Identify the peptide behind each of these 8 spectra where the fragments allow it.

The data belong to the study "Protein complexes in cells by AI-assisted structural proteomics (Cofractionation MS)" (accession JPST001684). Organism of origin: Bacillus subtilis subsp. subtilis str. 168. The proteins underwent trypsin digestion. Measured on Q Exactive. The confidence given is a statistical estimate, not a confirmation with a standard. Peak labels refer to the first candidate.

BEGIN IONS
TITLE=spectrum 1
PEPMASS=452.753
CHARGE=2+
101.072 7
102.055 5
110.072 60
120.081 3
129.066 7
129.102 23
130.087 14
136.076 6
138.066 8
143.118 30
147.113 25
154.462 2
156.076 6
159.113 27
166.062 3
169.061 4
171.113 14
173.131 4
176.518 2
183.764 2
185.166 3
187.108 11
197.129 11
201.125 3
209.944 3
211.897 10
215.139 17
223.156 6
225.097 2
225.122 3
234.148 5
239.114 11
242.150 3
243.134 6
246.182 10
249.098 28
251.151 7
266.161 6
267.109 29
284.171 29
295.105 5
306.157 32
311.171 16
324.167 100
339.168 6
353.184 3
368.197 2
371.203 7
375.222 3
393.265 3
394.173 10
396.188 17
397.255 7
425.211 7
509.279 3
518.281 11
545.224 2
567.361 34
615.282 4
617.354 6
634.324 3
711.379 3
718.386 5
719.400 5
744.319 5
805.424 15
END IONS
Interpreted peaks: y1 +K at 147.113, y2 +V at 246.182, y3 +E at 375.222, y4 +E[+14.0157] at 518.281, y5 +V at 617.354, y6 +T at 718.386, y7 +S at 805.424, b2 +VS at 187.108, y1-18 at 129.102, y1-17 at 130.087, a2 at 159.113, immonium E at 102.055
Leading candidate: VSTVE[+14.0157]EVK, probability 0.80; or VSTVEE[+14.0157]VK, probability 0.10

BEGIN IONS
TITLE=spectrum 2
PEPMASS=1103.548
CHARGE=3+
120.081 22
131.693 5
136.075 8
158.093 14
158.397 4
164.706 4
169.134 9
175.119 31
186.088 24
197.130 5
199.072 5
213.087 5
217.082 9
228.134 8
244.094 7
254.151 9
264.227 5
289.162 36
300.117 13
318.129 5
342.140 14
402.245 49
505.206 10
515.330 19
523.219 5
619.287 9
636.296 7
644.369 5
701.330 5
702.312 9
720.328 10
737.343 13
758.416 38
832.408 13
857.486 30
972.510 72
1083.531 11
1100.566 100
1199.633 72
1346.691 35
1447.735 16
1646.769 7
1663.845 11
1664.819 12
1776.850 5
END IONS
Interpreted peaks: y1 +R at 175.119, y2 +N at 289.162, y3 +L at 402.245, y4 +I at 515.330, y5 +E at 644.369, y6 +N at 758.416, y7 +V at 857.486, y8 +D at 972.510, y9 +Q at 1100.566, y10 +V at 1199.633, y11 +F at 1346.691, y12 +T at 1447.735, y14 +SE at 1663.845, y14^2+ at 832.408, b2 +NA at 186.088, b5 +SSY at 523.219, b6 +L at 636.296, b7 +T at 737.343, y9-17 at 1083.531, b4-18 at 342.140, b5-18 at 505.206, b7-17 at 720.328, a2 at 158.093, internal PV-28 at 169.134, internal PV at 197.130, internal SE-18 at 199.072, internal SE at 217.082, internal VQ at 228.134, internal EN at 244.094, internal GPV at 254.151, internal SET-18 at 300.117, internal SET at 318.129, immonium F at 120.081, immonium Y at 136.075
Leading candidate: NASSYLTIDENGPVALSETFVQDVNEILNR, probability 0.99
Calculated mass: 3307.6208 Da
Termini: one end was not made by the enzyme

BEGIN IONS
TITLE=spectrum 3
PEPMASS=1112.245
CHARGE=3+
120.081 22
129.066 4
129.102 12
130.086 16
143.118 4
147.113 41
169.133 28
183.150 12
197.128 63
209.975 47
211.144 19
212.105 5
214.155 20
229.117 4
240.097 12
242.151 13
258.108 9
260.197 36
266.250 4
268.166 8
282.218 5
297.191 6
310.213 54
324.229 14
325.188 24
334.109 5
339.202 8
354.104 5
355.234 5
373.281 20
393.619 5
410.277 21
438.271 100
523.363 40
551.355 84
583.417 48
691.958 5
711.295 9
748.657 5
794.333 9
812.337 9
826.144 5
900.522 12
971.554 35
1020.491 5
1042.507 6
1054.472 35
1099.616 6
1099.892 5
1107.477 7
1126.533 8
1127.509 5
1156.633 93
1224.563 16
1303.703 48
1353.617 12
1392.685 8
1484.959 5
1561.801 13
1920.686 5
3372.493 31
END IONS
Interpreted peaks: y1 +K at 147.113, y2 +I at 260.197, y3 +I at 373.281, y5 +PI at 583.417, y8 +N[-17.0265]GY at 900.522, y9 +A at 971.554, y10 +Q at 1099.616, y11 +G at 1156.633, y12 +F at 1303.703, y27^2+ at 1392.685, b2 +AG at 129.066, b3 +I at 242.151, b4 +P at 339.202, b5 +V at 438.271, b6 +I at 551.355, y1-18 at 129.102, y1-17 at 130.086, a3 at 214.155, a5 at 410.277, a6 at 523.363, internal PV-28 at 169.133, internal IP-28 at 183.150, internal PV at 197.128, internal IP at 211.144, internal VE at 229.117, internal EQ-18 at 240.097, internal EQ at 258.108, internal GIP at 268.166, internal IPV at 310.213, internal PII at 324.229, immonium F at 120.081
Leading candidate: AGIPVIPGSDGPAETLEAVEQFGQAN[-17.0265]GYPIIIK, probability 0.40

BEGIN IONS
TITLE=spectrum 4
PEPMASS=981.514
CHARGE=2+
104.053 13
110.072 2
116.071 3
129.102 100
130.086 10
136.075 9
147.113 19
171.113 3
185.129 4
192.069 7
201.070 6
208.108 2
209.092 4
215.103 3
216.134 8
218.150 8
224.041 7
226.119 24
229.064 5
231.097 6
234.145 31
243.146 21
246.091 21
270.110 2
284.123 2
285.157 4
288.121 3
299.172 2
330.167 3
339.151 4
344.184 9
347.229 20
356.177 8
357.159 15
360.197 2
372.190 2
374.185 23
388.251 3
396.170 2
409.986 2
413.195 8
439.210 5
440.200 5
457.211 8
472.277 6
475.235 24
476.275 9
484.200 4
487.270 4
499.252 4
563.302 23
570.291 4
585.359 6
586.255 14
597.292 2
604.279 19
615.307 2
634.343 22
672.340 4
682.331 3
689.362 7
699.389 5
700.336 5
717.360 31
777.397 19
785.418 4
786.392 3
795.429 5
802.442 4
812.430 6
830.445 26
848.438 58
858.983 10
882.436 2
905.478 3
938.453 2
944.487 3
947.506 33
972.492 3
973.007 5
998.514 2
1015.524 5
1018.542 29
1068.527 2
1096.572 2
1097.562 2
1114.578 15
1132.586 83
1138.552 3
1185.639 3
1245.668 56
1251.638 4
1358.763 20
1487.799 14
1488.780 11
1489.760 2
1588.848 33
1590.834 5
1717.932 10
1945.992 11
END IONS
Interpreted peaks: y1 +K at 147.113, y2 +S at 234.145, y3 +L at 347.229, y4 +E at 476.275, y5 +S at 563.302, y6 +A at 634.343, y7 +E[+14.0157] at 777.397, y8 +A at 848.438, y9 +V at 947.506, y10 +A at 1018.542, y11 +N at 1132.586, y12 +I at 1245.668, y13 +L at 1358.763, y14 +E at 1487.799, y15 +T at 1588.848, y16^2+ +K at 858.983, b2 +MN at 246.091, b3 +K at 374.185, b4 +T at 475.235, b5 +E at 604.279, b6 +L at 717.360, b7 +I at 830.445, b8 +N at 944.487, b9 +A at 1015.524, b11 +VA at 1185.639, y1-18 at 129.102, y1-17 at 130.086, y2-18 at 216.134, b2-17 at 229.064, b3-18 at 356.177, b3-17 at 357.159, b6-17 at 700.336, b7-18 at 812.430, b10-18 at 1096.572, b10-17 at 1097.562, a6 at 689.362, parent-17^2+ at 973.007, internal AV at 171.113, internal AE[+14.0157] at 215.103, internal TE at 231.097, internal NK at 243.146, internal ASE-18 at 270.110, internal NAV at 285.157, internal ASE at 288.121, internal INA at 299.172, internal SEL at 330.167, internal TEL at 344.184, internal KTEL at 472.277, immonium M at 104.053
Leading candidate: MNKTELINAVAE[+14.0157]ASELSK, probability 0.90
Calculated mass: 1961.0139 Da

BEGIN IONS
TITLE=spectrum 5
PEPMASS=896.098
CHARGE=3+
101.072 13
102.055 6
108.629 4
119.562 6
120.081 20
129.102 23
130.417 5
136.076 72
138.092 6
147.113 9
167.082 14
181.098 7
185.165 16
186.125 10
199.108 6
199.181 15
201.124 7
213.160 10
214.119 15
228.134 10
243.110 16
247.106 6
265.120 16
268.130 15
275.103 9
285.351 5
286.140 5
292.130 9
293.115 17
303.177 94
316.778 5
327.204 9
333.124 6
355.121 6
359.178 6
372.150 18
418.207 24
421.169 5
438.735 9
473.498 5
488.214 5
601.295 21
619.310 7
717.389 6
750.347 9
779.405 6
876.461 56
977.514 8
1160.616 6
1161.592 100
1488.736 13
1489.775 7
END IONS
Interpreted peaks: y3 +AGR at 303.177, y4 +N[+0.9840] at 418.207, y7 +TFL at 779.405, y8 +P at 876.461, y8^2+ at 438.735, y9 +T at 977.514, y11 +PS at 1161.592, b2 +EY at 293.115, b5 +VNL at 619.310, b6 +M at 750.347, b2-18 at 275.103, b4-18 at 488.214, b5-18 at 601.295, a1 at 102.055, a2 at 265.120, internal TP-18 at 181.098, internal VN-28 at 186.125, internal TP at 199.108, internal VN at 214.119, internal NL at 228.134, internal NQ at 243.110, internal PST-18 at 268.130, internal PST at 286.140, internal YQ at 292.130, internal VNL at 327.204, internal NLM at 359.178, internal NQE at 372.150, immonium Q at 101.072, immonium F at 120.081, immonium Y at 136.076
Leading candidate: EYVNLMINQEYQPSTPTFLN[+0.9840]AGR, probability 0.90
Calculated mass: 2685.2745 Da

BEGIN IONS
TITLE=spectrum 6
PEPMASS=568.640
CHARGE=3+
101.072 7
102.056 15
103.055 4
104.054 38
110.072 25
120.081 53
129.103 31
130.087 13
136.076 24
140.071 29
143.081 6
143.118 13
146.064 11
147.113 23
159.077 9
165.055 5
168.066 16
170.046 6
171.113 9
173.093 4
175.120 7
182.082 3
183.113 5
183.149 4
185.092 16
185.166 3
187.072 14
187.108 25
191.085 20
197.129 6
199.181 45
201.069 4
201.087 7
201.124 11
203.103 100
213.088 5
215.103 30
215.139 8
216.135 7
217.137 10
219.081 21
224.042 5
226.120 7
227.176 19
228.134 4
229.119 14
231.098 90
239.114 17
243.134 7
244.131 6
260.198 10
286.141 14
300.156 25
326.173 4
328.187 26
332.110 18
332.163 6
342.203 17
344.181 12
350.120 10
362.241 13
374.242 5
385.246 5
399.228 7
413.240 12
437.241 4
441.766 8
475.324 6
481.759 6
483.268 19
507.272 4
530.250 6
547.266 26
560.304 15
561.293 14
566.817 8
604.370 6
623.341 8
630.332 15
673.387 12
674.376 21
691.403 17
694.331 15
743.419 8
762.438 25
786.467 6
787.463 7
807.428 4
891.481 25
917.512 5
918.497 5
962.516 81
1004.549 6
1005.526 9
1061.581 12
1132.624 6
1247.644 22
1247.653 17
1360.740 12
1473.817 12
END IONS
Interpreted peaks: y1 +K at 147.113, y3 +SK at 362.241, y4 +L at 475.324, y5 +E at 604.370, y6 +S at 691.403, y7 +A at 762.438, y8 +E at 891.481, y9 +A at 962.516, y9^2+ at 481.759, y10 +V at 1061.581, y11 +A at 1132.624, y11^2+ at 566.817, y12 +N[+0.9840] at 1247.644, y13 +I at 1360.740, y14 +L at 1473.817, b2 +TE at 231.098, b3 +L at 344.181, y1-18 at 129.103, y1-17 at 130.087, y6-18 at 673.387, y6-17 at 674.376, y8-18^2+ at 437.241, b2-18 at 213.088, b3-18 at 326.173, a2 at 203.103, internal N[+0.9840]AV at 286.141, internal IN[+0.9840]A at 300.156, internal LIN[+0.9840] at 342.203, internal LIN[+0.9840]A at 413.240, immonium E at 102.056
Leading candidate: TELIN[+0.9840]AVAEASELSKK, probability 0.99
Calculated mass: 1702.8989 Da

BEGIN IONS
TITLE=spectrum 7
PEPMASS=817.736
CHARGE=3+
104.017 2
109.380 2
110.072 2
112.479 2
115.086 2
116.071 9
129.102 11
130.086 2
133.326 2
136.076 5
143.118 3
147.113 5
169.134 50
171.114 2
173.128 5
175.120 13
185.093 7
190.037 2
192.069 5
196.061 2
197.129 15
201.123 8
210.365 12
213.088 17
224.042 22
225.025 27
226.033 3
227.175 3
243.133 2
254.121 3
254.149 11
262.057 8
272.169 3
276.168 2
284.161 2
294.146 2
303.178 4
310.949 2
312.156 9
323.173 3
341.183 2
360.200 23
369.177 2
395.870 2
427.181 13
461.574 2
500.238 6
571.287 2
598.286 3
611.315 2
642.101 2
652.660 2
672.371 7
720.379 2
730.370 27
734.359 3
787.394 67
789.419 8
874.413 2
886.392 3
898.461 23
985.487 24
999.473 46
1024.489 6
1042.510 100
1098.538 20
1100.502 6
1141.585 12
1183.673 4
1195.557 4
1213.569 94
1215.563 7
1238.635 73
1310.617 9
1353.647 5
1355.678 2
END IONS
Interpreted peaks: -
Leading candidate: no peptide assigned

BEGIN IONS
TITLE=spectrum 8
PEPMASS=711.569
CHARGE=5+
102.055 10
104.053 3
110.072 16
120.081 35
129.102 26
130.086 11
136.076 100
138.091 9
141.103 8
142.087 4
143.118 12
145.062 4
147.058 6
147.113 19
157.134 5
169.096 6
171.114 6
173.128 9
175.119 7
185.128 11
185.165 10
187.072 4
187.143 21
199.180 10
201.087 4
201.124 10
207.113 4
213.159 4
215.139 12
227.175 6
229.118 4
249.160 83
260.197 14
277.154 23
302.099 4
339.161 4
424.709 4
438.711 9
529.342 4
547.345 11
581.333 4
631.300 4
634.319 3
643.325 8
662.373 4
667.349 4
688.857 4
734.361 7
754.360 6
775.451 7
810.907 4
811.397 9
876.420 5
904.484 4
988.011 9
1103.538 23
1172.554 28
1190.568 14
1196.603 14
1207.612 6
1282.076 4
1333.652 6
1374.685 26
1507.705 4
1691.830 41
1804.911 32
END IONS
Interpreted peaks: y1 +K at 147.113, y2 +I at 260.197, y3^2+ +I at 187.143, y5 +SS at 547.345, y6 +D at 662.373, y7 +I at 775.451, y10 +YEE at 1196.603, y11 +H at 1333.652, y12 +C[+71.0371] at 1507.705, y12^2+ at 754.360, y13^2+ +L at 810.907, y14 +A at 1691.830, y15 +I at 1804.911, y17^2+ +AV at 988.011, b2 +YI at 277.154, y1-18 at 129.102, y1-17 at 130.086, a2 at 249.160, internal PA-28 at 141.103, internal AV-28 at 143.118, internal LA-28 at 157.134, internal PA at 169.096, internal AV at 171.114, internal SL-28 at 173.128, internal LA at 185.128, internal VL-28 at 185.165, internal II-28 at 199.180, internal SL at 201.124, internal VL at 213.159, internal II at 227.175, internal ID at 229.118, immonium E at 102.055, immonium H at 110.072, immonium Y at 136.076
Leading candidate: YIPAYGHHNVLNSLAVIALC[+71.0371]HYEEIDSSIIK, probability 0.90